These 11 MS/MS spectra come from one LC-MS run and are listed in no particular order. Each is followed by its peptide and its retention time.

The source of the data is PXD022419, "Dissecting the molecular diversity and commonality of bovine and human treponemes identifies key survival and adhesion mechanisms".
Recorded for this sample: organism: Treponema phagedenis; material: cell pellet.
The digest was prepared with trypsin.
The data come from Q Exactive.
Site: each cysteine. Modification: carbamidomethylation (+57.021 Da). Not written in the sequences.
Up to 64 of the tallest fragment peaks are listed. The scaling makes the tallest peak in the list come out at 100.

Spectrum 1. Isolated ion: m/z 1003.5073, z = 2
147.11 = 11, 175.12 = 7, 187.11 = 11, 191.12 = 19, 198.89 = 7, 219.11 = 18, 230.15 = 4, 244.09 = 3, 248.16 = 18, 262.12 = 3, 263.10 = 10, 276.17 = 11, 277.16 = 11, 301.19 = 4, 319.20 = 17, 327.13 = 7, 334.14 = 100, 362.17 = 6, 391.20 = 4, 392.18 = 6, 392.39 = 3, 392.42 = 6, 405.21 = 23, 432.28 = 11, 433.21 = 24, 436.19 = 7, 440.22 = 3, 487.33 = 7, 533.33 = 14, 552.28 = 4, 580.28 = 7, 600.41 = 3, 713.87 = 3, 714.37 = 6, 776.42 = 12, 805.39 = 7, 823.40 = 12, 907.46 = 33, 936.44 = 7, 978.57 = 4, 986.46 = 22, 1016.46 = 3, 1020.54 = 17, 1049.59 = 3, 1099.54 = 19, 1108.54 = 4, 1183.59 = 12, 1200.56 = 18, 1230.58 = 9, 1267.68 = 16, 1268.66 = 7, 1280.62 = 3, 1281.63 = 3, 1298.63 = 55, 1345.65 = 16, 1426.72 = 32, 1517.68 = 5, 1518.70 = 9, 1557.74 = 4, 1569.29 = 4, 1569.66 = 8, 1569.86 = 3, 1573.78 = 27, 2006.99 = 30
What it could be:
  AFDVFKDYIMNETLATK | 0.99
Ion assignments:
147.11  y1
191.12  a2
219.11  b2
230.15  y2-H2O
244.09  internal NE
248.16  y2
263.10  internal FD
276.17  internal FK
301.19  y3-H2O
319.20  y3
334.14  b3
362.17  internal FDV
391.20  internal FKD
392.18  internal DYI
405.21  a4
432.28  y4
433.21  b4
533.33  y5
552.28  a5
580.28  b5
713.87  y12++
776.42  y7
805.39  b7-H2O
823.40  b7
907.46  y8
986.46  b8
1020.54  y9
1099.54  b9
1183.59  y10
1230.58  b10
1280.62  y11-H2O
1281.63  y11-H2O 13C
1298.63  y11
1426.72  y12
1573.78  y13
Probable co-eluting peptide: IYYSNVSMAYTNIGIGLK (2+, m/z 1004.02): b2 277.16, b3 440.22, y5 487.33, y6 600.41, y9 978.57
Eluted at 68.2 min

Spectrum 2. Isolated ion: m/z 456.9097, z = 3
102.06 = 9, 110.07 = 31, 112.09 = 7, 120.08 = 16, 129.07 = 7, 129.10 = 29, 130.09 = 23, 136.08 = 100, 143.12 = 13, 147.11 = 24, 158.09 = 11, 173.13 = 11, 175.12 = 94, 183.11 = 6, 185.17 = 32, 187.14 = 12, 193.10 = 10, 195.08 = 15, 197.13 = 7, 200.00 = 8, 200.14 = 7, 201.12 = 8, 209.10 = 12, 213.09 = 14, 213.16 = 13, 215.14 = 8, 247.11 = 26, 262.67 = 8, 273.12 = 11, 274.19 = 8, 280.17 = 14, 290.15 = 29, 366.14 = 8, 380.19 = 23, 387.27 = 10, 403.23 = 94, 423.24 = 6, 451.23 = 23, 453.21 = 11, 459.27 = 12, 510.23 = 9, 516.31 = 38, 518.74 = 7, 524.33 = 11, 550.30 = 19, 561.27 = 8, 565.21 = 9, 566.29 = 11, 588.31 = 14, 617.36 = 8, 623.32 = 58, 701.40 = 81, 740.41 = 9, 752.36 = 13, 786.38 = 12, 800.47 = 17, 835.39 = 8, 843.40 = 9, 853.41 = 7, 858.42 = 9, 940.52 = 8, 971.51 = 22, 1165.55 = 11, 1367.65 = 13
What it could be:
  LEHAVSDTLIDR | 0.99
Ion assignments:
102.06  E immonium
110.07  H immonium
112.09  R-NH3 immonium
158.09  y1-NH3
175.12  y1
215.14  a2
273.12  y2-NH3
290.15  y2
380.19  b3
403.23  y3
423.24  a4
451.23  b4
516.31  y4
550.30  b5
617.36  y5
752.36  b7
835.39  b8-H2O
853.41  b8
Probable co-eluting peptide: IVLENAVR (2+, m/z 457.28): b2 213.16, y2 274.19, y4 459.27, y5 588.31, y6 701.40, y7 800.47
Eluted at 35.0 min

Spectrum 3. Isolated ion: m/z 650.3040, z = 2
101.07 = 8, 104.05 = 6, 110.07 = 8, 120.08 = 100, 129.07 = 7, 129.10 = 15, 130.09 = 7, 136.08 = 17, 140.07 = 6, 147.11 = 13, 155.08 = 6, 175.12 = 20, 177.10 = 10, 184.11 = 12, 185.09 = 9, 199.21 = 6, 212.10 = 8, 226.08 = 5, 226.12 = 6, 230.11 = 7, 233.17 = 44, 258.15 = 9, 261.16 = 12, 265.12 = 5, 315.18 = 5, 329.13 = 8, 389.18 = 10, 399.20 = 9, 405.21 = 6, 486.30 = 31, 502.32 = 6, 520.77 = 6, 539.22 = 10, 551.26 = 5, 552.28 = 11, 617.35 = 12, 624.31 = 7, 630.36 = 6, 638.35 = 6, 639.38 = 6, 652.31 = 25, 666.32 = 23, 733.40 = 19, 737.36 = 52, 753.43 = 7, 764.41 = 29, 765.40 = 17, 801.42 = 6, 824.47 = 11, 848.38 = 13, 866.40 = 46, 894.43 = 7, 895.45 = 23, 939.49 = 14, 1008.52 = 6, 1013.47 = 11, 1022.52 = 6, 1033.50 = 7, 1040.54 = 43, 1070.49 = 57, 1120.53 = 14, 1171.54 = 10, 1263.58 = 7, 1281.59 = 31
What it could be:
  QTGFEANFTER | 0.99
Ion assignments:
101.07  a1
120.08  F immonium
175.12  y1
212.10  b2-H2O
230.11  b2
405.21  y3
552.28  y4
666.32  y5
737.36  y6
848.38  y7-H2O
866.40  y7
1013.47  y8
1070.49  y9
1171.54  y10
Probable co-eluting peptide: FLTDANHLIEK (2+, m/z 650.85): y1 147.11, b2 261.16, y4 502.32, y5 639.38, y6 753.43, y7 824.47, y8 939.49, y9 1040.54
Eluted at 41.9 min

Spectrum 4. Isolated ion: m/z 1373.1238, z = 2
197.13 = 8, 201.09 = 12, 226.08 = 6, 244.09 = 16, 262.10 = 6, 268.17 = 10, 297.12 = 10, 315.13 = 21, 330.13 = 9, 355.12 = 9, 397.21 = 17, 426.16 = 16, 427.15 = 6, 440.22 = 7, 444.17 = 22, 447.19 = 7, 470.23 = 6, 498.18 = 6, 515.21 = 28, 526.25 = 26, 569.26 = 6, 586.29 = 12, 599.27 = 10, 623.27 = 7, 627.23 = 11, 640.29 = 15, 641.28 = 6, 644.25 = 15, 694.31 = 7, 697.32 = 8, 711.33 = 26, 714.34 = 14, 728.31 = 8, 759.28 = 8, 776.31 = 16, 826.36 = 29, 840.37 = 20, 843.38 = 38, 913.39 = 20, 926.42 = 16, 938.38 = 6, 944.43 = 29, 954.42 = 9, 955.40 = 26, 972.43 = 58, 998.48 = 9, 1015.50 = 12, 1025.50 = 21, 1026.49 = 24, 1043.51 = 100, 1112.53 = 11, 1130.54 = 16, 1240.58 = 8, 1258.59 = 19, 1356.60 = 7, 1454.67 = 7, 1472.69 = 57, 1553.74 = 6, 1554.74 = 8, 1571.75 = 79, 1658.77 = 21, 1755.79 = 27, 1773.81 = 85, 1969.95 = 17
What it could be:
  KAEEQQETVSQDVVSDPVAEENAEN | 0.99
Ion assignments:
197.13  internal PV
201.09  internal AE
244.09  y2-H2O
262.10  y2
268.17  internal PVA
315.13  y3-H2O
330.13  internal AEE
397.21  internal PVAE
440.22  b4-H2O
444.17  internal AEEN
447.19  y4
515.21  internal EEQQ
526.25  internal PVAEE
569.26  b5-NH3
586.29  b5
640.29  internal PVAEEN
697.32  b6-NH3
714.34  b6
759.28  y7-NH3
776.31  y7
826.36  b7-NH3
843.38  b7
926.42  b8-H2O
944.43  b8
954.42  y9-H2O
955.40  y9-NH3
972.43  y9
1015.50  a9
1025.50  b9-H2O
1026.49  b9-NH3
1043.51  b9
1112.53  b10-H2O
1130.54  b10
1240.58  b11-H2O
1258.59  b11
1356.60  b12-NH3
1454.67  b13-H2O
1472.69  b13
1553.74  b14-H2O
1554.74  b14-NH3
1571.75  b14
1658.77  b15
1755.79  b16-H2O
1773.81  b16
1969.95  b18
Eluted at 43.2 min

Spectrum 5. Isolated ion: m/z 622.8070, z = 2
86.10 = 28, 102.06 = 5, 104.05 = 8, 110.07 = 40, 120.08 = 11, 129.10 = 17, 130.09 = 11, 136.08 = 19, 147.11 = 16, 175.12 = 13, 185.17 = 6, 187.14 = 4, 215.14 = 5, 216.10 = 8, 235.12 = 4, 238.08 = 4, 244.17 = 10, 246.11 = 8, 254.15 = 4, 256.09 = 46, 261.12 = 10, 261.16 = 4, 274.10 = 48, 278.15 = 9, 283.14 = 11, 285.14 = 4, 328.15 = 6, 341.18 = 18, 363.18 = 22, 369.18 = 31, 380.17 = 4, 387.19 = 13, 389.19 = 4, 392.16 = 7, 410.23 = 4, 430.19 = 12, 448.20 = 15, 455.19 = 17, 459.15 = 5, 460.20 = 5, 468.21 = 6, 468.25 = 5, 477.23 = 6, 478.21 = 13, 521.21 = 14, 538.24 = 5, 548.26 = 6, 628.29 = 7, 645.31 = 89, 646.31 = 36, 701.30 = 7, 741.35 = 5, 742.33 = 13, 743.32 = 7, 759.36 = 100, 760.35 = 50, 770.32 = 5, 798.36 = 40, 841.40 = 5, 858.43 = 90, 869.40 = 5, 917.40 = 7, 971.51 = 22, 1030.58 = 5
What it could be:
  DGTLVNPANGMR | 0.99
Ion assignments:
86.10  L/I immonium
104.05  M immonium
175.12  y1
187.14  internal TL-CO
215.14  internal TL
246.11  a3
256.09  b3-H2O
274.10  b3
363.18  y3
369.18  b4-H2O
387.19  b4
460.20  y4-NH3
468.25  b5-H2O
477.23  y4
548.26  y5
628.29  y6-NH3
645.31  y6
742.33  y7-NH3
759.36  y7
841.40  y8-NH3
858.43  y8
971.51  y9
Probable co-eluting peptide: YFHPYMEMK (2+, m/z 623.28): y1 147.11, y2 278.15, b3 448.20, y4 538.24, y5 701.30, y6 798.36
Eluted at 39.7 min

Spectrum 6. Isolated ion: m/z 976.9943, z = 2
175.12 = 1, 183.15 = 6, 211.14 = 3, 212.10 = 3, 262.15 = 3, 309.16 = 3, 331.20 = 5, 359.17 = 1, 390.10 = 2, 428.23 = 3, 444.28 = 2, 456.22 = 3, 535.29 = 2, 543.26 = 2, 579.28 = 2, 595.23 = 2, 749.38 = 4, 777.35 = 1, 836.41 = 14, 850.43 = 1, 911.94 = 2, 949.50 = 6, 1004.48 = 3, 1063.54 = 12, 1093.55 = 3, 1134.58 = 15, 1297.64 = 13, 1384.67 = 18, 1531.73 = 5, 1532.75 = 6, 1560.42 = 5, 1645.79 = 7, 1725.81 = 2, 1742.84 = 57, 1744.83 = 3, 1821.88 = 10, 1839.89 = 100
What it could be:
  IPPNFSYANISGLSTESR | 0.99
Ion assignments:
175.12  y1
183.15  a2
211.14  b2
212.10  internal PN
262.15  y2
309.16  internal PPN
359.17  internal PNF
456.22  internal PPNF
543.26  internal PPNFS
579.28  y5
749.38  y7
836.41  y8
911.94  y17-NH3++
949.50  y9
1004.48  b9
1063.54  y10
1134.58  y11
1297.64  y12
1384.67  y13
1531.73  y14
1532.75  y14 13C
1645.79  y15
1725.81  y16-NH3
1742.84  y16
1821.88  y17-H2O
1839.89  y17
Eluted at 58.2 min

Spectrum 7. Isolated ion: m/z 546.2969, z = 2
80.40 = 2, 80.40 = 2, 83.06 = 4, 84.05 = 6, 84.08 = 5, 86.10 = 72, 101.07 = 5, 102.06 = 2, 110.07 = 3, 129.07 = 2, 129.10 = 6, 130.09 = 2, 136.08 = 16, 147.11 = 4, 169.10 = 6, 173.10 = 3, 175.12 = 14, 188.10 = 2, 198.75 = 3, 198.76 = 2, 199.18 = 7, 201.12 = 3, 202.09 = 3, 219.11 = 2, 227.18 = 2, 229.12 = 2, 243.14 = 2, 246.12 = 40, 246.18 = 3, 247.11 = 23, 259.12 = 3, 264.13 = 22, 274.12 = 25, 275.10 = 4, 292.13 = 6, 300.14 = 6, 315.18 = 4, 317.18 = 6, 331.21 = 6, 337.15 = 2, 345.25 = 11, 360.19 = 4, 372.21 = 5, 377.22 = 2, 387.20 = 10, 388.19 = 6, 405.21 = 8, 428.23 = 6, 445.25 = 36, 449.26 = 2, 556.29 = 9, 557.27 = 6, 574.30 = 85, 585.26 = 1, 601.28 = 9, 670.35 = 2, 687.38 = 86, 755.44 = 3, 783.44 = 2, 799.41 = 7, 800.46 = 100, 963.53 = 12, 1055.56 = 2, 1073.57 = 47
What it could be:
  QYLIENGVR | 0.99
Ion assignments:
84.05  E-H2O immonium
86.10  L/I immonium
101.07  a1
102.06  E immonium
136.08  Y immonium
175.12  y1
199.18  internal LI-CO
227.18  internal LI
243.14  internal IE
264.13  a2
274.12  b2-H2O
275.10  b2-NH3
292.13  b2
331.21  y3
377.22  a3
387.20  b3-H2O
388.19  b3-NH3
405.21  b3
428.23  y4-NH3
445.25  y4
556.29  y5-H2O
557.27  y5-NH3
574.30  y5
670.35  y6-NH3
687.38  y6
783.44  y7-NH3
800.46  y7
963.53  y8
Eluted at 37.8 min

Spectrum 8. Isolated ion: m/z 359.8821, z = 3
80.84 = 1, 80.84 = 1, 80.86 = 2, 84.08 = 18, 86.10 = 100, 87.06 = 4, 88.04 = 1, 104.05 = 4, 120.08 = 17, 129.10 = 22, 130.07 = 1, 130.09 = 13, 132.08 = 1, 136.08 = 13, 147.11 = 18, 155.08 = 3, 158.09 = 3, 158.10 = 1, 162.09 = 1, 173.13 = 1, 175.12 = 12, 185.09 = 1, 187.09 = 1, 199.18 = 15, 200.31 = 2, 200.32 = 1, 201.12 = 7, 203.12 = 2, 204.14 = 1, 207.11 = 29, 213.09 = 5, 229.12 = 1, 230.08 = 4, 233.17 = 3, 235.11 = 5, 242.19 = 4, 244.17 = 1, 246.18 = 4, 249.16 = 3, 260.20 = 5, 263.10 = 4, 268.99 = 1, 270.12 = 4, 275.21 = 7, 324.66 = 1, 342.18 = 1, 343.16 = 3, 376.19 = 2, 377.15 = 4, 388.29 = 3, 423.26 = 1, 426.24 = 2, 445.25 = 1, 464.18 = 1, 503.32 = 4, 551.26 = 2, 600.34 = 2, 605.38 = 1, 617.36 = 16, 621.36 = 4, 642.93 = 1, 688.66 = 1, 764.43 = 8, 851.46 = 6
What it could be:
  LISFNDLKK | 0.99
Ion assignments:
84.08  K-NH3 immonium
86.10  L/I immonium
87.06  N immonium
88.04  D immonium
120.08  F immonium
129.10  y1-H2O
130.09  y1-NH3
147.11  y1
173.13  internal IS-CO
199.18  a2
201.12  internal IS
207.11  internal SF-CO
229.12  internal DL
230.08  internal ND
235.11  internal SF
242.19  internal LK
275.21  y2
343.16  internal NDL
377.15  internal FND
388.29  y3
426.24  y7++
464.18  internal SFND
503.32  y4
600.34  y5-NH3
617.36  y5
764.43  y6
851.46  y7
Eluted at 40.8 min

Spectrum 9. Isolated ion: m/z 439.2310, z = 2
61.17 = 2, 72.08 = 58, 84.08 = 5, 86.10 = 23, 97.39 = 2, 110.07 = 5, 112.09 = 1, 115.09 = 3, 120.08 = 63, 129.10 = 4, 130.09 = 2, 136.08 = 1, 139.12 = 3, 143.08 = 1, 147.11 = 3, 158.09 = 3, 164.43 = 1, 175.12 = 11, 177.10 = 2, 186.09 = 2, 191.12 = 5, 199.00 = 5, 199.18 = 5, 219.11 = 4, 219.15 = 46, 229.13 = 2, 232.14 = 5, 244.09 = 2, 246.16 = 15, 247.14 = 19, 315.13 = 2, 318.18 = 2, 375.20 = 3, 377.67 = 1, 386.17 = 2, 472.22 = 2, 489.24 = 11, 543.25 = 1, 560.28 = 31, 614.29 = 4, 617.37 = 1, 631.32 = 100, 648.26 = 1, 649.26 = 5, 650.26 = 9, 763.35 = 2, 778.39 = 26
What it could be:
  VFAANEAR | 0.99
Ion assignments:
72.08  V immonium
112.09  R-NH3 immonium
115.09  internal AA-CO
120.08  F immonium
143.08  internal AA
158.09  y1-NH3
175.12  y1
186.09  internal AN
191.12  internal FA-CO
219.11  internal FA
219.15  a2
244.09  internal NE
246.16  y2
247.14  b2
315.13  internal ANE
318.18  b3
375.20  y3
386.17  internal AANE
472.22  y4-NH3
489.24  y4
543.25  y5-NH3
560.28  y5
614.29  b6-H2O
631.32  y6
778.39  y7
Eluted at 22.9 min

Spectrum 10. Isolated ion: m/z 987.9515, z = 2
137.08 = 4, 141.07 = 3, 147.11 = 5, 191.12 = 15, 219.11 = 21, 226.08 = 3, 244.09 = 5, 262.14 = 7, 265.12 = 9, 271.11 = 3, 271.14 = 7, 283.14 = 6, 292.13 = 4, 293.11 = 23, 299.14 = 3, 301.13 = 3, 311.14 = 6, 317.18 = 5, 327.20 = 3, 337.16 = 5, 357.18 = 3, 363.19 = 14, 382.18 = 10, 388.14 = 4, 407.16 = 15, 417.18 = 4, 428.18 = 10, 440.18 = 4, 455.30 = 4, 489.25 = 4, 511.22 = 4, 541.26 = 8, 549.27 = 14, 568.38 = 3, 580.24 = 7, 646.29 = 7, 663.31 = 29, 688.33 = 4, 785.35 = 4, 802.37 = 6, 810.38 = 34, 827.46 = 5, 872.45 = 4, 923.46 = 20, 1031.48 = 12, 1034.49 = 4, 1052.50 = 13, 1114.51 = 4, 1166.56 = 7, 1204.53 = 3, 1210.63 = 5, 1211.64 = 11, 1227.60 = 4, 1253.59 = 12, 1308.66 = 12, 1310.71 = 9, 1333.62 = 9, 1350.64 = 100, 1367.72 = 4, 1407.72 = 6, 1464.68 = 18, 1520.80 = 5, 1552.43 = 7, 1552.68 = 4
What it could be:
  AFYENPSNELFNWTDK | 0.99
Ion assignments:
147.11  y1
191.12  a2
219.11  b2
226.08  internal EN-H2O
244.09  internal EN
262.14  y2
265.12  internal YE-CO
283.14  internal FY-CO
293.11  internal YE
299.14  internal NPS
301.13  internal NW
311.14  internal FY
357.18  internal NEL
363.19  y3
382.18  b3
407.16  internal YEN
428.18  internal ENPS
440.18  internal FYE
511.22  b4
541.26  internal PSNEL
549.27  y4
646.29  y5-NH3
663.31  y5
688.33  internal PSNELF
810.38  y6
923.46  y7
1034.49  y8-H2O
1052.50  y8
1166.56  y9
1253.59  y10
1333.62  y11-NH3
1350.64  y11
1464.68  y12
Eluted at 67.6 min

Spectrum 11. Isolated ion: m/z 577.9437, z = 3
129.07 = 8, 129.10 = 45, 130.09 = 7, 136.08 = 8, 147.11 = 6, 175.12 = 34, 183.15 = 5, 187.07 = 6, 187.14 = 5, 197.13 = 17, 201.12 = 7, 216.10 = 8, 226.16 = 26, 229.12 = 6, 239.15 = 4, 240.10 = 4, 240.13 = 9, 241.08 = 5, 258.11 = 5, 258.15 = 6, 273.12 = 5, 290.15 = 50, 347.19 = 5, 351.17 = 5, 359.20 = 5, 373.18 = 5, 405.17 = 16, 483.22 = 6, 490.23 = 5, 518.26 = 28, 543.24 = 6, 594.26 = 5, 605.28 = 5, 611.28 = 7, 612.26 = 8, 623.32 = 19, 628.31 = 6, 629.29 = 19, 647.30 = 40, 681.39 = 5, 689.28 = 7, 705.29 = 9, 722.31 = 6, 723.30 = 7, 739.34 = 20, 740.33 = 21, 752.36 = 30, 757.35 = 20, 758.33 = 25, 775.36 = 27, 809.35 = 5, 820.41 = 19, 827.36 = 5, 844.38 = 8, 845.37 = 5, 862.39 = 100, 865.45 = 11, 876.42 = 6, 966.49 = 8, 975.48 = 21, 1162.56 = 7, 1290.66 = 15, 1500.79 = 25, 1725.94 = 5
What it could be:
  QKENEQISQELDDR | 0.99
Ion assignments:
175.12  y1
201.12  internal IS
216.10  internal SQ
229.12  internal LD
239.15  b2-H2O
240.10  internal EQ-H2O
240.13  b2-NH3
258.11  internal EQ
258.15  internal KE
273.12  y2-NH3
290.15  y2
405.17  y3
483.22  b4-NH3
518.26  y4
611.28  b5-H2O
612.26  b5-NH3
629.29  b5
647.30  y5
739.34  b6-H2O
740.33  b6-NH3
757.35  b6
758.33  y6-NH3
775.36  y6
844.38  y7-H2O
845.37  y7-NH3
862.39  y7
975.48  y8
Eluted at 29.8 min